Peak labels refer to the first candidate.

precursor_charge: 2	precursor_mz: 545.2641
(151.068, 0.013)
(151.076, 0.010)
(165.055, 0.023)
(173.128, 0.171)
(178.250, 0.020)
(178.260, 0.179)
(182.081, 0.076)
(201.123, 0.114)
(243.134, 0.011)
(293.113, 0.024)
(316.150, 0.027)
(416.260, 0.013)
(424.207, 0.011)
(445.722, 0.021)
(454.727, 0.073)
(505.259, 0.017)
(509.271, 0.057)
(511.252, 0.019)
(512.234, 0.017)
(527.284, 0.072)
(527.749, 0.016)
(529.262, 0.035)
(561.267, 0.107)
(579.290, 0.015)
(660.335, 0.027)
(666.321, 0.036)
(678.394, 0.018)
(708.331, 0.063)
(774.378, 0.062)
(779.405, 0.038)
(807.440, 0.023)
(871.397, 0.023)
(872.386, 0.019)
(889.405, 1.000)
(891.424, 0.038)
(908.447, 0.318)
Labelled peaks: y1+ at 182.081, y3+ at 424.207, y4+ at 561.267, y5+ at 660.335, y6+ at 774.378, y7+ at 889.405, b2+ at 201.123, b3+ at 316.150, b5+ at 529.262, b6+ at 666.321, b7+ at 779.405, b8+ at 908.447, b8++ at 454.727, y2-H2O+ at 293.113, y7-H2O+ at 871.397, y7-NH3+ at 872.386, b5-H2O+ at 511.252, b5-NH3+ at 512.234, b8-NH3+ at 891.424, b8-H2O++ at 445.722, a2+ at 173.128, int(LE) at 243.134
Call: TVDNVHLEY [very strong, 99%]
Formula: C48H72N12O17
Precursor error: -0.2 ppm
Share of listed intensity explained: 81%
Backbone bonds with an ion: 7 of 8
From protein: Phosphatidylinositol 3,4,5-trisphosphate-dependent Rac exchanger 2 protein (PREX2, Q70Z35)
Position in protein: 811-819
Species: Homo sapiens
Neutral mass: 1088.514 Da

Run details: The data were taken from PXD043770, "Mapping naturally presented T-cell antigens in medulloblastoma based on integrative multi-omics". The sample was obtained from Homo sapiens. The samples were not digested with a protease. The instrument was Orbitrap Fusion Lumos, and the fragmentation method was CID.